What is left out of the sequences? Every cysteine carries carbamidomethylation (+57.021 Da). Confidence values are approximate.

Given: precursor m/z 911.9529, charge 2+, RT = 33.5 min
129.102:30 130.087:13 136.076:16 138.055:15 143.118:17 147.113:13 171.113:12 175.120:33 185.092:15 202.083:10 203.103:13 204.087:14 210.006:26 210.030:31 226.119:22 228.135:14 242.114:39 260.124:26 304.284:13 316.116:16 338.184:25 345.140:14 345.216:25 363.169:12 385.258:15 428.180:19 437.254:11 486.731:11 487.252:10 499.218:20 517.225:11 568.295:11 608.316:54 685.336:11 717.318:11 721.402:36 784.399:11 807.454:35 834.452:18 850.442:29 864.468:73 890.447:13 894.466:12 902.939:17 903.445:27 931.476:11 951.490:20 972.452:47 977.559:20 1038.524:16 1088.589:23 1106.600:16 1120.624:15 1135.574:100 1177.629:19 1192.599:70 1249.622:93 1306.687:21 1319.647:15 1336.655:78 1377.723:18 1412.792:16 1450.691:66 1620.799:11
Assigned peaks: 175.120 (y1 +R), 338.184 (y2 +Y), 437.254 (y3 +V), 608.316 (y5 +GN), 721.402 (y6 +L), 850.442 (y7 +E), 951.490 (y8 +T), 1038.524 (y9 +S), 1135.574 (y10 +P), 568.295 (y10++), 1192.599 (y11 +G), 1249.622 (y12 +G), 1336.655 (y13 +S), 1450.691 (y14 +N), 1620.799 (y16 +GL), 203.103 (b2 +TT), 260.124 (b3 +G), 487.252 (b5 +LN), 185.092 (b2-H2O), 242.114 (b3-H2O), 902.939 (precursor-H2O++), 903.445 (precursor-NH3++), 143.118 (internal GL-CO), 171.113 (internal GL), 202.083 (internal NS), 228.135 (internal LN), 136.076 (Imm-Y)
Putative peptide: TTGLNSGGPSTELGNVYR
Est. probability: 0.99
PTMs: none
Formula: C76H123N23O29
Share of listed intensity explained: 55%

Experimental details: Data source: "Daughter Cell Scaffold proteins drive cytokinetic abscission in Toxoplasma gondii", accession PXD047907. Taxonomy: Toxoplasma gondii GT1. Conditions of this sample: material: tachyzoites. Proteins were digested with trypsin. The spectra were recorded on Q Exactive.